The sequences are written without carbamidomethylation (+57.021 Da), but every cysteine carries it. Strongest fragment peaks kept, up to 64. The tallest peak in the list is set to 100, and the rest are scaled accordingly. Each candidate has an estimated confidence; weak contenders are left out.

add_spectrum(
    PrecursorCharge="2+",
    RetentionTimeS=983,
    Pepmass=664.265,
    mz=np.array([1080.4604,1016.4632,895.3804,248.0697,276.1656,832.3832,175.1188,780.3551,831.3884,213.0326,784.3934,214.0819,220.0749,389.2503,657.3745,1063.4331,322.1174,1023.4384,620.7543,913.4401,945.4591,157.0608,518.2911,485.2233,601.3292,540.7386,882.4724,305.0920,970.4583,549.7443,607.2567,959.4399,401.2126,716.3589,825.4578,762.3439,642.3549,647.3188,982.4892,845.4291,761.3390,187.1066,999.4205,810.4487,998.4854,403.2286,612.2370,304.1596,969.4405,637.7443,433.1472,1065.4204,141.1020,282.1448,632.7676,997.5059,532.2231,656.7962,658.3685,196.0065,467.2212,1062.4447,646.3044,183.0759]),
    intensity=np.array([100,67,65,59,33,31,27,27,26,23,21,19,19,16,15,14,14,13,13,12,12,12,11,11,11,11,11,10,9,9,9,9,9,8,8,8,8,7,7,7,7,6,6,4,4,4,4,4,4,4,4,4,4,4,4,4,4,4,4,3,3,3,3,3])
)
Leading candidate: SCGQDDM[Oxidation]EITR
Conf.: secure, 99%
Other contenders: none found
Mods: oxidation on M7 | Formula: C49H82N16O23S2 | Calculated mass: 1326.5180 Da | Backbone bonds with an ion: 9 of 10 | Protein: Outer kinetochore KNL1 complex subunit KNL1 (KNL1, Q8NG31) | Organism: Homo sapiens
Fragment matches: 175.1188: y1, 220.0749: a2, 248.0697: b2, 276.1656: y2, 305.0920: b3, 389.2503: y3, 433.1472: b4, 518.2911: y4, 532.2231: y9-NH3²⁺, 540.7386: y9²⁺, 601.3292: y5-CH4SO, 612.2370: y10-NH3²⁺, 620.7543: y10²⁺, 647.3188: y5-H2O, 716.3589: y6-CH4SO, 762.3439: y6-H2O, 780.3551: y6, 831.3884: y7-CH4SO, 895.3804: y7, 959.4399: y8-CH4SO, 1016.4632: y9-CH4SO, 1023.4384: y8, 1062.4447: y9-H2O, 1063.4331: y9-NH3, 1080.4604: y9

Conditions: Sampled organism(s): Homo sapiens. Conditions of this sample: run type: fraction series; strain: Jurkat; material: cell lysate; extract: ubiquitinated peptides (COFRADIC enrichment); method: Q Exactive. Ions fragmented via HCD.